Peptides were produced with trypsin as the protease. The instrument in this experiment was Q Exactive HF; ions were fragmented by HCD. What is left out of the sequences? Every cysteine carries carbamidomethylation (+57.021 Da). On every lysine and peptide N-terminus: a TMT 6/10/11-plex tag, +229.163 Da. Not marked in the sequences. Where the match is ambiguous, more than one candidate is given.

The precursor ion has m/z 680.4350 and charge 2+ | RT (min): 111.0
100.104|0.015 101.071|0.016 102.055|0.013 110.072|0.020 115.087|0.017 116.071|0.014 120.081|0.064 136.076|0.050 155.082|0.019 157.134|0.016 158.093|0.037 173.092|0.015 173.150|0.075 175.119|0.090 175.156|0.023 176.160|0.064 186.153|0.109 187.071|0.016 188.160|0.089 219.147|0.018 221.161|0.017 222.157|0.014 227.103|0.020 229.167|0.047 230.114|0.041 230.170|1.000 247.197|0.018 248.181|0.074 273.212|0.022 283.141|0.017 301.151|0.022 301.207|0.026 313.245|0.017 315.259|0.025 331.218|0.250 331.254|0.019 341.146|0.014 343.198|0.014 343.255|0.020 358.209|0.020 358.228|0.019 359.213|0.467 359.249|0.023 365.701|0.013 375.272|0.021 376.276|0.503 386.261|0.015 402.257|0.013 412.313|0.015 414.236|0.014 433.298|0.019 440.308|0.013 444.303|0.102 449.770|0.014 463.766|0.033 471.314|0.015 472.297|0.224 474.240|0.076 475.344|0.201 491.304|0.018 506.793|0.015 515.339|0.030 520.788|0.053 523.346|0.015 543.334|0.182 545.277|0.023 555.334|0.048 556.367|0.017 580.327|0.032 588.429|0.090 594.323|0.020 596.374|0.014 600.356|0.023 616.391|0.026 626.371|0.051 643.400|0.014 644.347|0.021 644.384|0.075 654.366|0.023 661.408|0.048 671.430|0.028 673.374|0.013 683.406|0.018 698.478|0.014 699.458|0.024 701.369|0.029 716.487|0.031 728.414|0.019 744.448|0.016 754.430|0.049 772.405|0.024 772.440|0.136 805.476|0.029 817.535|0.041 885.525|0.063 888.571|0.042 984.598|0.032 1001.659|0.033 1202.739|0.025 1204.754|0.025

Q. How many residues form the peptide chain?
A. 8 amino acid residues.

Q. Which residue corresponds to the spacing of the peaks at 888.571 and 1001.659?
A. The difference is 113.088, which corresponds to leucine or isoleucine (L/I), residue mass 113.084.

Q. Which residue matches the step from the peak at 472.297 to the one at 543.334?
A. For a gap of 71.037, the match is alanine (A), with residue mass 71.037.

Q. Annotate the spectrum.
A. 376.28 (y1), 475.34 (y2), 588.43 (y3), 716.49 (y4), 817.54 (y5), 888.57 (y6), 1001.66 (y7), 359.21 (b1), 472.30 (b2), 543.33 (b3), 644.38 (b4), 772.44 (b5), 885.53 (b6), 984.60 (b7), 359.25 (y1-NH3), 698.48 (y4-H2O), 699.46 (y4-NH3), 626.37 (b4-H2O), 754.43 (b5-H2O), 331.22 (a1), 444.30 (a2), 515.34 (a3), 616.39 (a4), 744.45 (a5), 671.43 (prec-H2O^2), 155.08 (int AT-H2O), 173.09 (int AT), 230.11 (int TQ), 283.14 (int ATQ-H2O), 301.15 (int ATQ), 343.20 (int TQI), 414.24 (int LATQ), 101.07 (immonium Q), 102.06 (immonium E), 230.17 (tag ion)

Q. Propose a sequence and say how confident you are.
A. ELATQIVK (confidence 99%)

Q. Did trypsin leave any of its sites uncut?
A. The peptide contains none.

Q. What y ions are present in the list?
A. y1, y2, y3, y4, y5, y6 and y7.

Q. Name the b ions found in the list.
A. b1, b2, b3, b4, b5, b6 and b7.